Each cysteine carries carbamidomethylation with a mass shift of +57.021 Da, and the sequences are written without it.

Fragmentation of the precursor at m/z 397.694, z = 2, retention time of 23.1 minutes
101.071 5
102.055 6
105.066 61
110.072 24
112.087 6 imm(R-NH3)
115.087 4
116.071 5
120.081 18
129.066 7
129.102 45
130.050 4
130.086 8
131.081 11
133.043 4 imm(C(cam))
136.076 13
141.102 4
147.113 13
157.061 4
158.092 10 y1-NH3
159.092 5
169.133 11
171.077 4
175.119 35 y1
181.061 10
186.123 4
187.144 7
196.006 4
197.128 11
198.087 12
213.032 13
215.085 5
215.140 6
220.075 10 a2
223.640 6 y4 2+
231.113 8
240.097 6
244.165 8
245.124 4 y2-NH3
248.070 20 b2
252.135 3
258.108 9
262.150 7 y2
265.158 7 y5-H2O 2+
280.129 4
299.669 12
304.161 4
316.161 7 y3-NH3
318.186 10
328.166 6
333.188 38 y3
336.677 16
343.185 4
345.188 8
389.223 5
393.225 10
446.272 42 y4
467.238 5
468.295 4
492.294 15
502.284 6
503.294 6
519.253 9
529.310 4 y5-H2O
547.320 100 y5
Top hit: SCTLASR (0.99)
Mods: only the fixed ones
Molecular formula: C30H55N11O12S
Bond coverage: 5 of 6
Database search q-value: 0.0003
Taxon: Mus musculus
Order taken from the database: S1-C2

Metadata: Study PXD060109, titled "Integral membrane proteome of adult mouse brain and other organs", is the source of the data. Organism(s): Mus musculus. Sample conditions: genotype: wild type; material: spleen; extract: integral membrane fraction (carbonate-extracted); time: adult. Enzyme used for proteolysis: trypsin.